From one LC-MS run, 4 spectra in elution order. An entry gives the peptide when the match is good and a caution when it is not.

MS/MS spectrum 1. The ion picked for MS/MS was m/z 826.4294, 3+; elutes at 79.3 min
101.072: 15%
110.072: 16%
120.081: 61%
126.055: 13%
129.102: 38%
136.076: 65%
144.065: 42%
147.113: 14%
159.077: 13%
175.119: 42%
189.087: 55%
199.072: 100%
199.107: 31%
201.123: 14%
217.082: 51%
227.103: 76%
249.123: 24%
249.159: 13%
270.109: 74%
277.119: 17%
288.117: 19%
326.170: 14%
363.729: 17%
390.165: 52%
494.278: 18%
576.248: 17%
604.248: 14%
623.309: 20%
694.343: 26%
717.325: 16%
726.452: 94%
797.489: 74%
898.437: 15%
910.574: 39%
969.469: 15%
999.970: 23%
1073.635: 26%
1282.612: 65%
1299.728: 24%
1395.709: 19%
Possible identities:
#1 EFLDKQVC(+57.02)GTPEYIAPEVILR | probable
PTMs: carbamidomethylation on C8
Intensity explained: 41%
Precursor neutral mass: 2476.266 Da
Residues the ladder does not order: E1-F2, L3-T10, P11-E12, P16-L20
Identified fragments: y1 (175.119); y6 (726.452); y6^2 (363.729); y7 (797.489); y8 (910.574); y9 (1073.635); y11 (1299.728); b2 (277.119); a2 (249.123); int(PEV) (326.170); int(PEY) (390.165); immonium Q (101.072); immonium F (120.081); immonium Y (136.076)

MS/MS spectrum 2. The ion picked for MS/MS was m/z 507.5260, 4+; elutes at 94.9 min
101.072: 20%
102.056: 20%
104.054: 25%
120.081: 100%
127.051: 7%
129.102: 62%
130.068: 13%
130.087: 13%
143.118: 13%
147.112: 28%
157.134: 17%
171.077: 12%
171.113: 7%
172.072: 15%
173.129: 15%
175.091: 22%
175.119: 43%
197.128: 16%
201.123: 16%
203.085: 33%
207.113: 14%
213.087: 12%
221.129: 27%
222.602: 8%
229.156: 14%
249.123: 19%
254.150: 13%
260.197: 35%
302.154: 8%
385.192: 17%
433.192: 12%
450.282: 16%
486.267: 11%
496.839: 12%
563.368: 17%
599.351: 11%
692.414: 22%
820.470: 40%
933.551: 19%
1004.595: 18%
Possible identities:
#1 MAVTFIGNSTAIQELFKR at M+1 | probable
PTMs: none
Intensity explained: 63%
Precursor neutral mass: 2026.075 Da (M+1 peak)
Residues the ladder does not order: M1-A2, T4-T10, F16-K17
Identified fragments: y1 (175.119); y3 (450.282); y4 (563.368); y5 (692.414); y6 (820.470); y7 (933.551); y8 (1004.595); b2 (203.085); b3 (302.154); b4-H2O (385.192); a2 (175.091); int(AV-CO) (143.118); int(AV) (171.113); int(GN) (172.072); int(VT-CO) (173.129); int(VT) (201.123); int(TF-CO) (221.129); int(TF) (249.123); immonium Q (101.072); immonium E (102.056); immonium M (104.054); immonium F (120.081)

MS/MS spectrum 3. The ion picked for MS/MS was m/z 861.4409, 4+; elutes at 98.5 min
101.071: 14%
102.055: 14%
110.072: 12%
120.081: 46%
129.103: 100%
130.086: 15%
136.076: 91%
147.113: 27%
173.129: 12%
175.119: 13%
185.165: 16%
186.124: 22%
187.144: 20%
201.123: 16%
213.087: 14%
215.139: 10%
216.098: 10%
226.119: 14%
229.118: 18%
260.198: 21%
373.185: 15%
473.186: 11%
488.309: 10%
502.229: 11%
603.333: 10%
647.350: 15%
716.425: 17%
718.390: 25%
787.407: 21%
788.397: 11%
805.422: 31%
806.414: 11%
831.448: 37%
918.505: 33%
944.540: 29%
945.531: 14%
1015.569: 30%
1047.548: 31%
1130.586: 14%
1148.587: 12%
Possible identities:
#1 DRVYLASLETLDNGKPFQESYALDLDEVIK at M+1 | uncertain
#2 DRVYLASLETLDN(+0.98)GKPFQESYALDLDEVIK | outside chance
Precursor neutral mass: 3441.734 Da (M+1 peak)
Identified fragments for the first candidate: y1 (147.113); y2 (260.198); y4 (488.309); y5 (603.333); y6 (716.425); y7 (831.448); y8 (944.540); y9 (1015.569); b5 (647.350); b6 (718.390); b7 (805.422); b8 (918.505); b9 (1047.548); b10 (1148.587); y1-H2O (129.103); y1-NH3 (130.086); b7-H2O (787.407); b7-NH3 (788.397); b10-H2O (1130.586); int(SL-CO) (173.129); int(GK) (186.124); int(TL-CO) (187.144); int(SL) (201.123); int(TL) (215.139); int(LD) (229.118); int(PFQ) (373.185); int(DLDE) (473.186); int(PFQE) (502.229); immonium Q (101.071); immonium E (102.055); immonium F (120.081); immonium Y (136.076)

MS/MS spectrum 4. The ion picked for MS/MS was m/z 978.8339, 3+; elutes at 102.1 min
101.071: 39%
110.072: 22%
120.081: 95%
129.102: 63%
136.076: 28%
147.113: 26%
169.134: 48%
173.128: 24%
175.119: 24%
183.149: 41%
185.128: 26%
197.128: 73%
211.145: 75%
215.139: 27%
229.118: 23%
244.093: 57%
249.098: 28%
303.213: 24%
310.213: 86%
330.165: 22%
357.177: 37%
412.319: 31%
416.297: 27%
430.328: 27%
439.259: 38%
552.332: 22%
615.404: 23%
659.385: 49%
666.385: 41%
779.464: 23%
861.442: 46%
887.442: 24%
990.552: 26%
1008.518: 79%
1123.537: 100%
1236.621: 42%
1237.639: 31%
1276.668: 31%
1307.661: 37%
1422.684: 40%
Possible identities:
#1 IPVIENLGATLDQFDAIDFSDNEIRK at M+1 | probable
PTMs: none
Intensity explained: 80%
Precursor neutral mass: 2933.480 Da (M+1 peak)
Residues the ladder does not order: I1-P2, I4-E5, G8-F14, S20-D21, N22-E23
Identified fragments: y1 (147.113); y2 (303.213); y3 (416.297); y5 (659.385); y7 (861.442); y8 (1008.518); y9 (1123.537); y10 (1236.621); y11 (1307.661); y12 (1422.684); b2 (211.145); b3 (310.213); b5 (552.332); b6 (666.385); b7 (779.464); y1-H2O (129.102); b10-H2O (990.552); a2 (183.149); int(PV-CO) (169.134); int(AI) (185.128); int(PV) (197.128); int(TL) (215.139); int(LD) (229.118); int(EN) (244.093); int(TLD) (330.165); int(IEN) (357.177); immonium Q (101.071); immonium F (120.081)

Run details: The sample comes from Homo sapiens. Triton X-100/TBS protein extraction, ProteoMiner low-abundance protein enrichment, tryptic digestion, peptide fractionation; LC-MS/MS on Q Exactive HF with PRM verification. Sample details: material: colon tissue; method: LC-MS/MS, Q Exactive HF. Protein cleavage by trypsin. Acquired with HCD fragmentation.